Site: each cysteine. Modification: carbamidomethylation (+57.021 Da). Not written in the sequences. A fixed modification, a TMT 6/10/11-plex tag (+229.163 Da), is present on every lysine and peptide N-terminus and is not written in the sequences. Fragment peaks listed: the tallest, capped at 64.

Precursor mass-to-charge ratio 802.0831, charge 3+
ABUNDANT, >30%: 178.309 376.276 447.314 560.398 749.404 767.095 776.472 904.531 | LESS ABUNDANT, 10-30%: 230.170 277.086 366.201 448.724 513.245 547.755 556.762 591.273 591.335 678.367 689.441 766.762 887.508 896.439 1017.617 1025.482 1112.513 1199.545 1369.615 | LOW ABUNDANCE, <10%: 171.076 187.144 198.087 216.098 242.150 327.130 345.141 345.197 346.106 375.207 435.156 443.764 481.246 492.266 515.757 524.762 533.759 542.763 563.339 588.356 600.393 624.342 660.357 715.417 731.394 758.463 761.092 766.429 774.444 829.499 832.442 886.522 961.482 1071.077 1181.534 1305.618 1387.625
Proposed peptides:
- DFVSAM[Oxidation]ESSSTIQSEIAK	secure
Modified residues: oxidation on M6
Elemental formula: C97[13C]8H172N22[15N]2O37S
Monoisotopic mass: 2403.2245 Da
Precursor error: +1.2 ppm
Backbone bonds with an ion: 16 of 17
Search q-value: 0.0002
Source protein: Serine hydroxymethyltransferase 1, mitochondrial (SHM1, Q9SZJ5)
Protein positions: 474-491
Organism: Arabidopsis thaliana
Residues the ladder does not order: S10-T11
Matched peaks: y2 447.31; y5 776.47; y1 376.28; b5 749.40; y3 560.40; y6 904.53; b3 591.34; b6 896.44; y4 689.44; b7 1025.48; b4 678.37; whole tag 230.17; y6-NH3 887.51; b11-H2O 1369.62; y7 1017.62; M[Oxidation]E internal 277.09; b9 1199.55; b8 1112.51; y6-H2O 886.52; b6-CH4SO 832.44; b5-H2O 731.39; b4-H2O 660.36; y6-H2O^2+ 443.76; b2 492.27; QSE-H2O internal 327.13; b7-CH4SO 961.48; b11 1387.63; b1 345.20; b9-H2O 1181.53; QSE internal 345.14; y5-H2O 758.46; a3 563.34; QS internal 216.10; IQ internal 242.15; SAM[Oxidation]E internal 435.16; QS-H2O internal 198.09

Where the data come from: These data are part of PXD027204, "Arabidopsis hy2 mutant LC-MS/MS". Biological source: Arabidopsis thaliana. Enzymatic digestion was performed using trypsin. Note that the data were acquired on Orbitrap Fusion Lumos with HCD fragmentation.